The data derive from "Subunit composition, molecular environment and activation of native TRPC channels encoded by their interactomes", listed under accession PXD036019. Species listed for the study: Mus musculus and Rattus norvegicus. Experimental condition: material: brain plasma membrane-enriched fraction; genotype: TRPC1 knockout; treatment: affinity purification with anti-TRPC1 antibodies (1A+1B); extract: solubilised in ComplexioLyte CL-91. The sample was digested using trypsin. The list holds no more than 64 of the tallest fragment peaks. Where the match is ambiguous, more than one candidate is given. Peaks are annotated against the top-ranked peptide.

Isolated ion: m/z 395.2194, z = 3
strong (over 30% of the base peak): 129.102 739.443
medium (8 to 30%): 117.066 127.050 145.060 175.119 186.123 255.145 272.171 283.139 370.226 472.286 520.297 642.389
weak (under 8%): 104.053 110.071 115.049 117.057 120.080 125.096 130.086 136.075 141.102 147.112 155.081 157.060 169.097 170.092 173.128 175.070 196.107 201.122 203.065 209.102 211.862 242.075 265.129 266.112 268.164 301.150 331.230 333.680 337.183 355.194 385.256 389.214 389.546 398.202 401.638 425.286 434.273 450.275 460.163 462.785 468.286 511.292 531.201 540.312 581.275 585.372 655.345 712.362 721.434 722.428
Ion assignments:
175.119: y1 +R
272.171: y2 +P
385.256: y3 +L
472.286: y4 +S
585.372: y5 +L
642.389: y6 +G
739.443: y7 +P
370.226: y7^2+
434.273: y8^2+ +K
462.785: y9^2+ +G
520.297: y10^2+ +D
145.060: b2 +GS
712.362: b8
255.145: y2-17
721.434: y7-18
511.292: y10-18^2+
127.050: b2-18
242.075: b3-18
117.066: a2
389.214: precursor-18^3+
389.546: precursor-17^3+
155.081: int(PG)
173.128: int(LS-28)
175.070: int(SD-28)
186.123: int(GK)
201.122: int(LS)
203.065: int(SD)
268.164: int(PGL)
301.150: int(DGK)
355.194: int(PGLS)
398.202: int(DGKP)
468.286: int(PGLSL)
Putative peptide: GSDGKPGLSLPR
Assignment confidence: secure, 99%
Not ruled out: nothing close
Modified residues: none | Molecular formula: C50H86N16O17 | Mass error: +0.6 ppm | Matched intensity: 65% | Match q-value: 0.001 | Source protein: Cortactin-binding protein 2 (Cttnbp2, B9EJA2) | Protein positions: 271-282 | Precursor neutral mass: 1182.636 Da | Order taken from the database: G1-S2